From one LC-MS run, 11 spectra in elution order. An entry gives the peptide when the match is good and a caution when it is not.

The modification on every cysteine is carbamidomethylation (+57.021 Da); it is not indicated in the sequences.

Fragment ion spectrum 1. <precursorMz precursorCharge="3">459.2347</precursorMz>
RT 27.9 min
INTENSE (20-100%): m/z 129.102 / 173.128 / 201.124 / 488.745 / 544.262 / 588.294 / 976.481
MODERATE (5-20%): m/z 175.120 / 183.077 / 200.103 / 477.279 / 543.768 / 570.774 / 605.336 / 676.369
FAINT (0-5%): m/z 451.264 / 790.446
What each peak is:
173.128 → a2
175.120 → y1
200.103 → internal AQ
201.124 → b2
477.279 → y4
488.745 → y10 2+
543.768 → y11-H2O 2+
544.262 → y11-NH3 2+
588.294 → y12 2+
605.336 → y5
676.369 → y6
976.481 → y10
Candidate: SLAQGGGEAQSSKR (90%)

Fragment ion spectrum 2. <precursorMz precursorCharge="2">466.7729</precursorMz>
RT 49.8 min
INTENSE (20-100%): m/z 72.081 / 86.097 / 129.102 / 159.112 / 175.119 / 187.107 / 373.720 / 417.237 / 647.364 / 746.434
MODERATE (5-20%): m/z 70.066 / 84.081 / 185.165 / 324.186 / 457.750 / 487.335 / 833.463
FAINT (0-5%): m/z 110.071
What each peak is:
72.081 → Imm-V
84.081 → Imm-K-NH3
86.097 → Imm-L/I
159.112 → a2
175.119 → y1
187.107 → b2
324.186 → y5 2+
373.720 → y6 2+
417.237 → y7 2+
487.335 → y4
647.364 → y5
746.434 → y6
833.463 → y7
Candidate: VSVCALKR (99%)

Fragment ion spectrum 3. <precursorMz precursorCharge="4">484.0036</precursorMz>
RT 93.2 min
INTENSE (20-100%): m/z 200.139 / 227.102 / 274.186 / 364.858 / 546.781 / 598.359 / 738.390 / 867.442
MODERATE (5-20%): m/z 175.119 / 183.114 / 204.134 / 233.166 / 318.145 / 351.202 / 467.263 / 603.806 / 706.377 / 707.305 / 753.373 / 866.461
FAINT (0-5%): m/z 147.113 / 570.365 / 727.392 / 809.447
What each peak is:
147.113 → y1
204.134 → y2
351.202 → y3
364.858 → y9 3+
467.263 → b5-H2O
546.781 → y9 2+
570.365 → a6
598.359 → b6
603.806 → y10 2+
727.392 → b7
753.373 → y6
866.461 → y7
Candidate: KGLGEIENPELHQHFGK (99%)

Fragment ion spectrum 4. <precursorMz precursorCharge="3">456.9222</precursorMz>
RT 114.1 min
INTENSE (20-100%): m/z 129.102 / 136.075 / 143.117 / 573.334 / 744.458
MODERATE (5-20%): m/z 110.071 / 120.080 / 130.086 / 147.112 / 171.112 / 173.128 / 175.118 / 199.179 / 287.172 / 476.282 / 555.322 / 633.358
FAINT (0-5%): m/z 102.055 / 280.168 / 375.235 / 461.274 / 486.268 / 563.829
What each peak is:
136.075 → Imm-Y
175.118 → y1
287.172 → y5 2+
375.235 → y3
476.282 → y4
555.322 → y5-H2O
573.334 → y5
633.358 → b5
Candidate: DKLIYYPTVTR (98%)

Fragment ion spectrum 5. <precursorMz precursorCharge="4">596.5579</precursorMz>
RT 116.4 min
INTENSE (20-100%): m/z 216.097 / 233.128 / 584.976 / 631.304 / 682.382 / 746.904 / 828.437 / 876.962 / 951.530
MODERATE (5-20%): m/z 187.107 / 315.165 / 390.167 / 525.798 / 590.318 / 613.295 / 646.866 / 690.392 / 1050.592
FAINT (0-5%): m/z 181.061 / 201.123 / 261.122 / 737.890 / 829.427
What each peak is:
201.123 → internal VT
216.097 → b2
233.128 → internal PY-CO
261.122 → internal PY
315.165 → b3
390.167 → internal PYE
525.798 → y9 2+
584.976 → y15 3+
590.318 → y10 2+
613.295 → b6-H2O
631.304 → b6
646.866 → y11 2+
682.382 → y12 2+
737.890 → y13-H2O 2+
746.904 → y13 2+
828.437 → y14 2+
876.962 → y15 2+
951.530 → y8
1050.592 → y9
Candidate: SQVTNTPYEALEVGQKAEYKK (99%)

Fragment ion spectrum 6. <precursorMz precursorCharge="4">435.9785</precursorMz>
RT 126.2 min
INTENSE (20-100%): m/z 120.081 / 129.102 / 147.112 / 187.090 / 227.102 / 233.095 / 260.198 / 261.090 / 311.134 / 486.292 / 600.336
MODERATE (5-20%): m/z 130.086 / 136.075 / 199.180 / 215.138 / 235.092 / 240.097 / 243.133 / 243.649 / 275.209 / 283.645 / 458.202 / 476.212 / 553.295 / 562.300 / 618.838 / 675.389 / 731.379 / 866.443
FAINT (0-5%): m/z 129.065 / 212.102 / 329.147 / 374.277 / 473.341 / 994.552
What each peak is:
129.102 → y1-H2O
130.086 → y1-NH3
136.075 → Imm-Y
147.112 → y1
235.092 → a2
275.209 → y2
374.277 → y3
473.341 → y4
553.295 → y9-H2O 2+
562.300 → y9 2+
618.838 → y10 2+
675.389 → y11 2+
994.552 → y8
Candidate: MMELIEKDYDVVKK (98%)

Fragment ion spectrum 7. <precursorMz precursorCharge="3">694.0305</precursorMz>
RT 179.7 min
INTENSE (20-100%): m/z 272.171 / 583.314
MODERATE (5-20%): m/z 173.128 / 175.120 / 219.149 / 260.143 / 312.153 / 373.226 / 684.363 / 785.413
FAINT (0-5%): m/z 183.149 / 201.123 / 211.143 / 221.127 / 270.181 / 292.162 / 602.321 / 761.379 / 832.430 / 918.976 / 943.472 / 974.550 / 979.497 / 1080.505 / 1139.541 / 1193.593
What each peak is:
175.120 → y1
183.149 → internal LP-CO
211.143 → internal LP
260.143 → b2
272.171 → y2
292.162 → y5 2+
312.153 → internal PVD
373.226 → b3
583.314 → y5
684.363 → y6
785.413 → y7
943.472 → y9
974.550 → b8
Candidate: MKLPIYLDYSATTPVDPR (99%)

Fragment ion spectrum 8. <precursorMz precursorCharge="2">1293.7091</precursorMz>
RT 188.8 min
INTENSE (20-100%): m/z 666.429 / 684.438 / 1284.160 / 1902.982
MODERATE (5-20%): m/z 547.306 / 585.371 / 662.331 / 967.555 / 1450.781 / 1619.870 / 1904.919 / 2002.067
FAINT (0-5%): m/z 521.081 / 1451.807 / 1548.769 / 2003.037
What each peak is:
547.306 → y5
585.371 → b6
662.331 → y6
666.429 → b7-H2O
684.438 → b7
967.555 → b10
1619.870 → y15
1902.982 → y18
2002.067 → y19
Candidate: AKGSLKVPADIQAFSLNALDVEATK (60%)

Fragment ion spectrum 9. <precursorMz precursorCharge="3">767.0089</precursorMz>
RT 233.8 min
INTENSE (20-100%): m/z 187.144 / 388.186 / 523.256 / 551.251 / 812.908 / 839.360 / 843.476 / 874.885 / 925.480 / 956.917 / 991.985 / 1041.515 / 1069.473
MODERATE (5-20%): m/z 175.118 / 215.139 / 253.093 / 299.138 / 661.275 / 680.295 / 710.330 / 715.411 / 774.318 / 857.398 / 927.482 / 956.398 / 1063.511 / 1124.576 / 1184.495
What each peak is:
175.118 → y1
253.093 → internal DH
388.186 → b3
523.256 → a4
551.251 → b4
661.275 → y10 2+
710.330 → y5
774.318 → y12-NH3 2+
839.360 → y13 2+
857.398 → y6
874.885 → y14 2+
1069.473 → y8
1184.495 → y9
Candidate: (-17.03)-QLYYALQDHDPDFQEMFR (99%)

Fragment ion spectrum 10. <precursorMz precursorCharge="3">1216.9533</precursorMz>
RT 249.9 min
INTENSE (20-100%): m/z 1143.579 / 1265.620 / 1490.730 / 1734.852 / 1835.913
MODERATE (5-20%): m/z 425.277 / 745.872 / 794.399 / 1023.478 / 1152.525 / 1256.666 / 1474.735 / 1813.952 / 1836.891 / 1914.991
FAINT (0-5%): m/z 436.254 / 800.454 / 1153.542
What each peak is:
425.277 → internal PLIT
436.254 → internal LPQP
745.872 → b13 2+
794.399 → b14 2+
800.454 → y8
1023.478 → b9
1143.579 → y11
1152.525 → b10
1256.666 → y12
1265.620 → b11
1474.735 → y14
1490.730 → b13
1734.852 → y16
1813.952 → b16
1835.913 → y17
1914.991 → b17
Candidate: LLADCEAHIELPQPLITPYSMLPMDVQGALANK (90%)

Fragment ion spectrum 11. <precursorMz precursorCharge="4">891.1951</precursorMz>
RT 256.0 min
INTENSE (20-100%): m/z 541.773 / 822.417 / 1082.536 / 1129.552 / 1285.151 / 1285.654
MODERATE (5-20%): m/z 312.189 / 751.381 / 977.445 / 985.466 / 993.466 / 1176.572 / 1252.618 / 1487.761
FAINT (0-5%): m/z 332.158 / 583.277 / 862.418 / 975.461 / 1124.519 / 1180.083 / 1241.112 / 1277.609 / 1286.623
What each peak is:
312.189 → internal PIT
332.158 → y6-NH3 2+
541.773 → y10 2+
583.277 → b6-NH3
751.381 → y7
822.417 → y8
862.418 → b8
975.461 → b9-H2O
985.466 → y9
993.466 → b9
1082.536 → y10
1129.552 → y20 2+
1180.083 → y21 2+
1252.618 → y12
1285.151 → y23 2+
1285.654 → y23 2+ 13C
1286.623 → b12-H2O
Candidate: LLGSNDVYMPITPMFHVHAWGIPYAATMLGMK (90%)

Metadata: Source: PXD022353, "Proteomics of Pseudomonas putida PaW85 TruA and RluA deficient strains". Sample organism: Pseudomonas putida KT2440. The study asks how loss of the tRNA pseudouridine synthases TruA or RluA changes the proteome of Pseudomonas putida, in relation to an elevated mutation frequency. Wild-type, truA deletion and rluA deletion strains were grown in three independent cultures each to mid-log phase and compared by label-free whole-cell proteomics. Experimental condition: strain: PaW85 (KT2440 isogenic); material: whole cells; genotype: rluA deletion; medium: M9 glucose + casamino acids; time: mid-log phase. Protease for the digest: trypsin. Source instrument: LTQ Orbitrap XL.